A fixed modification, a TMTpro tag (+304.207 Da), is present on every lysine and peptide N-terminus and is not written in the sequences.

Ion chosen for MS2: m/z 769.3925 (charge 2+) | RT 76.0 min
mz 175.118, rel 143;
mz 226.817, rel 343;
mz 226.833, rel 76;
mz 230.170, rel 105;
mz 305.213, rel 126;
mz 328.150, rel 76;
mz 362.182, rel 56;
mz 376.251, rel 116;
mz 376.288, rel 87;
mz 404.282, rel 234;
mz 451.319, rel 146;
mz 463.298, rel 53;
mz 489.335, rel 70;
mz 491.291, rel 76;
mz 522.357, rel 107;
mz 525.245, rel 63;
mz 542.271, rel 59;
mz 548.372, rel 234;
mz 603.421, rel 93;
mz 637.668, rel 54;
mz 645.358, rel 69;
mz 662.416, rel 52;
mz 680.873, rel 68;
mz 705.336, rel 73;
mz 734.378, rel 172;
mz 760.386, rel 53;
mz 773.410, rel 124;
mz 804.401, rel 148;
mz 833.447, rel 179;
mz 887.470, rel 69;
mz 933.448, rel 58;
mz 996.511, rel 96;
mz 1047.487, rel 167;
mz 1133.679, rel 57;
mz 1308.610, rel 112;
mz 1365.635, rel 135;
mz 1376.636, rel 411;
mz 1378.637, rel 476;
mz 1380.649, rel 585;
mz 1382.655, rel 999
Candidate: WNEVYYGFR - near certain
Mods: only the fixed ones
Monoisotopic mass: 1536.7686 Da
Explained intensity: 24%
Bond coverage: 6 of 8
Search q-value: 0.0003
Observed mass: 1536.770 Da
Fragment annotation: 833.447 is b4; 734.378 is b3; 1047.487 is y8; 804.401 is y6; 175.118 is y1; 305.213 is intact tag; 996.511 is b5; 491.291 is b1; 705.336 is y5; 525.245 is y4-NH3; 542.271 is y4; 933.448 is y7; 362.182 is y3-NH3; 463.298 is a1; 760.386 is precursor-H2O^2

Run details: Protease used: trypsin. MS used: Orbitrap Fusion Lumos.